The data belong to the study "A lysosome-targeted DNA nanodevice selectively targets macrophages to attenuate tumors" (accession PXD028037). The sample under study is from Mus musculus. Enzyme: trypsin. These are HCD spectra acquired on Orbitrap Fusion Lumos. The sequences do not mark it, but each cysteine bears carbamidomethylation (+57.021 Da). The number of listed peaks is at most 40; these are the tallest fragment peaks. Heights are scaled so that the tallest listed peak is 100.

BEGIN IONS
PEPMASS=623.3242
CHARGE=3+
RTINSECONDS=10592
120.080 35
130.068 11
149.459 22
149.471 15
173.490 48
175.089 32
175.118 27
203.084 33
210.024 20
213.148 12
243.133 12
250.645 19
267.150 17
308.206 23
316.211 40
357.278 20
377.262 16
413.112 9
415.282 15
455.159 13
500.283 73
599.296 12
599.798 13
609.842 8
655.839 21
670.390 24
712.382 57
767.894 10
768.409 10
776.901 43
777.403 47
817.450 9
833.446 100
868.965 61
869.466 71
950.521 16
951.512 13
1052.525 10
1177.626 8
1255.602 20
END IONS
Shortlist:
#1 MALELLTQEFGIPVER, carrying a sodium ion in place of a proton (+21.982 Da) at an undetermined site	0.90
Protein match: Alanine--tRNA ligase, cytoplasmic (Aars1, Q8BGQ7); Location: 117-132; Protein's organism: Mus musculus
Peaks accounted for:
175.118 → y1
500.283 → y4
250.645 → y4^2
670.390 → y6
817.450 → y7
599.296 → y10^2
655.839 → y11^2
712.382 → y12^2
776.901 → y13^2
833.446 → y14^2
868.965 → y15^2
203.084 → b2
1255.602 → b11
767.894 → y13-18^2
175.089 → a2
243.133 → LE internal
120.080 → imm. F
599.798 → y10^2+i
777.403 → y13^2+i
869.466 → y15^2+i